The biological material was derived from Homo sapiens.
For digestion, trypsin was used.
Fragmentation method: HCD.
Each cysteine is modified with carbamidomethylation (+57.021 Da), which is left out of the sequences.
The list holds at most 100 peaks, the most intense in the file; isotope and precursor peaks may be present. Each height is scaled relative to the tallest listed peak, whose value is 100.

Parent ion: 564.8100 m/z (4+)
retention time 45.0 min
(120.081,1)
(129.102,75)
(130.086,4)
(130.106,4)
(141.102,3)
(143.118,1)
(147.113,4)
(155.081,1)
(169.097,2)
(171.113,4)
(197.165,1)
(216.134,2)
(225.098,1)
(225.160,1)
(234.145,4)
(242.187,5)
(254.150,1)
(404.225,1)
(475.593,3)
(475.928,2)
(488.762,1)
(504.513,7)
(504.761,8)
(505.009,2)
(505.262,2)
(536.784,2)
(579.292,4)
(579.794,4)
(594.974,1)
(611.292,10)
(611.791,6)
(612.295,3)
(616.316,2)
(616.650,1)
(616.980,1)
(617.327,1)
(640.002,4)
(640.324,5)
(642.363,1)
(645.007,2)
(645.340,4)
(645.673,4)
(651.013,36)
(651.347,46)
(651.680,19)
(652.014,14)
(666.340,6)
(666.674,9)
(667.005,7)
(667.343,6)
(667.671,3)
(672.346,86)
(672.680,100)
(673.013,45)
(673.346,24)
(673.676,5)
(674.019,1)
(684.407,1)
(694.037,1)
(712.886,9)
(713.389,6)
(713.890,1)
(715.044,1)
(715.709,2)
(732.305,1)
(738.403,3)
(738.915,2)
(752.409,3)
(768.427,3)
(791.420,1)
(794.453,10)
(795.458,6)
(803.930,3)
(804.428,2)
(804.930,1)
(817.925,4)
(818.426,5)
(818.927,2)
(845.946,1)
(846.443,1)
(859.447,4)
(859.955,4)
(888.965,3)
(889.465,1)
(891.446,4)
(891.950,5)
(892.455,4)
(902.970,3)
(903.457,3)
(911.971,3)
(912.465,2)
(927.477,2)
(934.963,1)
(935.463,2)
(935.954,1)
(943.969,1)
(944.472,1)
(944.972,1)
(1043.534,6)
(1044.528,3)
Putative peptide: LKPALQRLDFSVRGYM(ox)MSK, probability 0.55; alternatively LKPALQRLDFSVRGYMM(ox)SK, probability 0.30
The fragments leave the site open.
Organism: Homo sapiens
Peak annotations (first sequence):
* 120.081 = Imm-F
* 129.102 = y1-H2O
* 130.086 = y1-NH3
* 130.106 = y1-H2O isotope
* 147.113 = y1
* 216.134 = y2-H2O
* 225.160 = b2-NH3
* 234.145 = y2
* 242.187 = b2
* 504.513 = y17++++
* 504.761 = y17++++ isotope
* 505.009 = y17++++ 2nd isotope
* 505.262 = y17++++ 3rd isotope
* 579.292 = y10-CH4SO++
* 579.794 = y10-CH4SO++ isotope
* 611.292 = y10++
* 611.791 = y10++ isotope
* 612.295 = y10++ 2nd isotope
* 616.316 = y15+++
* 616.650 = y15+++ isotope
* 616.980 = y15+++ 2nd isotope
* 672.346 = y17+++
* 672.680 = y17+++ isotope
* 673.013 = y17+++ 2nd isotope
* 673.346 = y17+++ 3rd isotope
* 715.044 = y18+++
* 732.305 = y6